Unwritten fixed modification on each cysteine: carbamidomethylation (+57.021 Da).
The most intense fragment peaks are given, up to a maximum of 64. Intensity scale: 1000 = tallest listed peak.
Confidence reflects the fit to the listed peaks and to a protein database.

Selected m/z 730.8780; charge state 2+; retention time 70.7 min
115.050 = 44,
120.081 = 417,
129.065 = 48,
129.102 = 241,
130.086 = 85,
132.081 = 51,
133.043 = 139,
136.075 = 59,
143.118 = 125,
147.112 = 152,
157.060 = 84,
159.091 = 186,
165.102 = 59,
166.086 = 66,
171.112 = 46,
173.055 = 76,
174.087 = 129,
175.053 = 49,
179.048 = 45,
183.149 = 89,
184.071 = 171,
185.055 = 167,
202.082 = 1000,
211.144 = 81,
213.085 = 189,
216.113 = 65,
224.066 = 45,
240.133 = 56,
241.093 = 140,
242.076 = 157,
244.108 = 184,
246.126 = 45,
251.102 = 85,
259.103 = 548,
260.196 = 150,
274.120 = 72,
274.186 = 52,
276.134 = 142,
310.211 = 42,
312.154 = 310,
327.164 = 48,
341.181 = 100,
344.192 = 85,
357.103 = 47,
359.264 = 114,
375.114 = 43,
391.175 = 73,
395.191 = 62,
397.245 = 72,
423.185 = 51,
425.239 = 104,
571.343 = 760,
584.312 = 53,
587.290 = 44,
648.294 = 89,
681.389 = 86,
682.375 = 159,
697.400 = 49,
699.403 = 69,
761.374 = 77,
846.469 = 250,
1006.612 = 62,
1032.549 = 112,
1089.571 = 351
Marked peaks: F immonium (120.081), y1-H2O+ (129.102), y1-NH3+ (130.086), int GI-CO (143.118), y1+ (147.112), W immonium (159.091), int GI (171.112), a2+ (174.087), b2-H2O+ (184.071), b2-NH3+ (185.055), b2+ (202.082), int PD (213.085), int GW-CO (216.113), b3-H2O+ (241.093), b3-NH3+ (242.076), int GW (244.108), b3+ (259.103), y2+ (260.196), int FQ (276.134), int PDV (312.154), y3+ (359.264), int GWF (391.175), int PDVL (425.239), y5+ (571.343), y6-H2O+ (681.389), y6-NH3+ (682.375), y6+ (699.403), y7+ (846.469), y8+ (1032.549), y9+ (1089.571)
Putative IDs:
* NSGIGWFQPDVLK (secure)
Formula: C68H101N17O19; Share of listed intensity explained: 75%; Cleavages seen: 10 of 12; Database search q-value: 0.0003; Precursor neutral mass: 1459.741 Da; Stretches of unproven order: N1-S2, P9-D10

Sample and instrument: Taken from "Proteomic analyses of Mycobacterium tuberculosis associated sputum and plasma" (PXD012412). The study covers Mycobacterium tuberculosis and Homo sapiens. Cleavage enzyme: trypsin. Setup: Q Exactive, HCD.